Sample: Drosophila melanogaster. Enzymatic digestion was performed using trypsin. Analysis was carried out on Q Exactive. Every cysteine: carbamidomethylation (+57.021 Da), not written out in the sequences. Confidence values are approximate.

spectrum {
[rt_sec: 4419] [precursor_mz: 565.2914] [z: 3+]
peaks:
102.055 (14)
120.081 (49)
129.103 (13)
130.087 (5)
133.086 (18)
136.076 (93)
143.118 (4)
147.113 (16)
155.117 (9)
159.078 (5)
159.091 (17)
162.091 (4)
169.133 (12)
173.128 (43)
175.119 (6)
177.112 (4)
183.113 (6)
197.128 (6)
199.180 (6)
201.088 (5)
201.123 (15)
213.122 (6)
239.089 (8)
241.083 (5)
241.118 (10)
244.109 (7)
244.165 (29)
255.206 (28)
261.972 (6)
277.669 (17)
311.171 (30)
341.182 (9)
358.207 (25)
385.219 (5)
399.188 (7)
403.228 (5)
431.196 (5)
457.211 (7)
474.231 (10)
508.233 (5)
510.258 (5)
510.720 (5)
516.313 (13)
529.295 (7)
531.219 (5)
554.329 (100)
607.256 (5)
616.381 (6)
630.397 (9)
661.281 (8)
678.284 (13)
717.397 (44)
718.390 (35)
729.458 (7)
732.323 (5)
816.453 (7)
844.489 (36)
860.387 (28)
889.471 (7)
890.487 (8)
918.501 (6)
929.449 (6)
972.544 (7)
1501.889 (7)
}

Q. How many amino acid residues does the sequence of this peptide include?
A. 15 amino acid residues.

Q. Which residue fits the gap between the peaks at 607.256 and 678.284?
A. A difference of 71.028 is observed; it matches alanine (A), residue mass 71.037.

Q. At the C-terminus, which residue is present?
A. Lysine (K).

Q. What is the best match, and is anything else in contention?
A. FSGWEAVTVYPVNPK [0.99]

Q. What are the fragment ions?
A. 102.055 -> immonium E; 120.081 -> immonium F; 129.103 -> y1-H2O; 130.087 -> y1-NH3; 136.076 -> immonium Y; 147.113 -> y1; 159.091 -> immonium W; 169.133 -> internal PV-CO; 173.128 -> internal VT-CO; 183.113 -> internal VT-H2O; 197.128 -> internal PV; 201.088 -> internal EA; 201.123 -> internal VT; 244.109 -> internal GW; 244.165 -> y2; 277.669 -> y5²⁺; 311.171 -> internal PVN; 341.182 -> y3-NH3; 358.207 -> y3; 474.231 -> internal YPVN; 554.329 -> y5; 607.256 -> b5; 678.284 -> b6; 717.397 -> y6; 816.453 -> y7; 860.387 -> b8-H2O

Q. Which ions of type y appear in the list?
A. y1, y2, y3, y5, y6 and y7.

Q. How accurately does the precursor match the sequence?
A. The expected m/z is 565.2910, making the error +0.7 ppm.